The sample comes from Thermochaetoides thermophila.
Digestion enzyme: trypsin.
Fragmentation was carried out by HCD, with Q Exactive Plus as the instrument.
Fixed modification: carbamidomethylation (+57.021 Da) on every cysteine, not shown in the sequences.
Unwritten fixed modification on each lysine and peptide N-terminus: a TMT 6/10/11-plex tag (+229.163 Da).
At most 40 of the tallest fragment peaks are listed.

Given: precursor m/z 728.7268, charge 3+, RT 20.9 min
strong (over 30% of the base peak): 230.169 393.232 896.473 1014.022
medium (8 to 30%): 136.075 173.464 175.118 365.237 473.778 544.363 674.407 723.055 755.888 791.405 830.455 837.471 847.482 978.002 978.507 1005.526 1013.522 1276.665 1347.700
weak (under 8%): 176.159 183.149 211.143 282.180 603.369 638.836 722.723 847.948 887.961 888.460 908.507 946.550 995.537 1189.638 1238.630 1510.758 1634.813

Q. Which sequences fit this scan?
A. {"YPIAYASNEVAEKDR": "99%"}

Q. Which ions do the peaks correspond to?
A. y1 = 175.118 | y5 = 847.482 | y6 = 946.550 | y6^2 = 473.778 | y8 = 1189.638 | y9 = 1276.665 | y9^2 = 638.836 | y10 = 1347.700 | y11 = 1510.758 | y11^2 = 755.888 | y12^2 = 791.405 | y13^2 = 847.948 | y14^2 = 896.473 | b1 = 393.232 | b3 = 603.369 | b4 = 674.407 | b5 = 837.471 | b6 = 908.507 | b7 = 995.537 | b9 = 1238.630 | b14^2 = 1005.526 | y5-NH3 = 830.455 | y14-NH3^2 = 887.961 | a1 = 365.237 | p-H2O^3 = 722.723 | p-NH3^3 = 723.055 | int PI-CO = 183.149 | int PI = 211.143 | int PIA = 282.180 | immonium Y = 136.075 | tag ion = 230.169 | y14-NH3^2+i = 888.460

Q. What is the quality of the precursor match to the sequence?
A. The theoretical m/z is 728.7282, which gives an error of -1.9 ppm.

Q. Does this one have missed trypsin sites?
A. It contains 1, located after K13.